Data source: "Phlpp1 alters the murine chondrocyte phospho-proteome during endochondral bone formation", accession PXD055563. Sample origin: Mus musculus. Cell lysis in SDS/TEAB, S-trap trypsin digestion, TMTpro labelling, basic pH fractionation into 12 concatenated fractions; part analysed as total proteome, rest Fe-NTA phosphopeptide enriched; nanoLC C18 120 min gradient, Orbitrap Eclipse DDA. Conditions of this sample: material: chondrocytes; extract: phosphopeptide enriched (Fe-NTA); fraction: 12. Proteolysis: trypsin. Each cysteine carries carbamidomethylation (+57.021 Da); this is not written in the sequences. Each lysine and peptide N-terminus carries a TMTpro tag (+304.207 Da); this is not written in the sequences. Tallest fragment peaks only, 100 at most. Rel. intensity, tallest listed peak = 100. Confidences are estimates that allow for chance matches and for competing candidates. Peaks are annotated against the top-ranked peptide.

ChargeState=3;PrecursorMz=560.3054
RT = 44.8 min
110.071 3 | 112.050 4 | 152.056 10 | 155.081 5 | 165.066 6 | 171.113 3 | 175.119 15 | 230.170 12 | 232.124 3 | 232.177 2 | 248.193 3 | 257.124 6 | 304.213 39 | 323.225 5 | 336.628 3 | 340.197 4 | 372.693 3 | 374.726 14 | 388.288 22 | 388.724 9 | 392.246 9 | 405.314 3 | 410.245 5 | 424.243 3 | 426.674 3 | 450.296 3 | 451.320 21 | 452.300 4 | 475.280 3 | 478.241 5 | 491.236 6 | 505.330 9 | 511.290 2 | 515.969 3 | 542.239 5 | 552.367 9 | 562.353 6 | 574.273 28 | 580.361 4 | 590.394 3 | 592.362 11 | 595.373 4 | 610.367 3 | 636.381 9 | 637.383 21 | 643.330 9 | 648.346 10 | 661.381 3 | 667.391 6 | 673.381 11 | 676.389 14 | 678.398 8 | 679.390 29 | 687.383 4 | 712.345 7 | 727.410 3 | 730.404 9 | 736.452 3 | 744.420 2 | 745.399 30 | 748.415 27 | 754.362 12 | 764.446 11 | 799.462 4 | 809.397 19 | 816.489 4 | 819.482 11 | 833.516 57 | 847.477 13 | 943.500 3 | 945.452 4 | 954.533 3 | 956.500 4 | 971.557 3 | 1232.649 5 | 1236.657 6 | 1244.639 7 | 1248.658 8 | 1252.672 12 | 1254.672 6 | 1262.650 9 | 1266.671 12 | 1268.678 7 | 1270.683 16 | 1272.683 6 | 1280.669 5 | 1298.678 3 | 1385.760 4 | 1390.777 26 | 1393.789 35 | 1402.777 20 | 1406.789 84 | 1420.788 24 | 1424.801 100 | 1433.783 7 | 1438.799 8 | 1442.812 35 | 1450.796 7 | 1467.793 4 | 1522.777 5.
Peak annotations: 175.119 y1+ +R; 304.213 y2++ +K; 833.516 y4+ +PE; 392.246 b1+ +S; 505.330 b2+ +L; 592.362 b3+ +S; 679.390 b4+ +S; 590.394 y2-NH3+; 816.489 y4-NH3+; 661.381 b4-H2O+; 748.415 b5-H3PO4+
Proposed sequence: SLSSS[Phospho]PEKR
Estimated confidence: near certain
Molecular formula: C56[13C]14H122N15[15N]4O25P
Theoretical neutral mass: 1677.8948 Da
Intensity explained: 18%
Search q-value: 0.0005
Protein: PHD finger protein 20 (Phf20, Q8BLG0)
Residues: 155-163
Taxon: Mus musculus
Order not shown by the fragments: P6-E7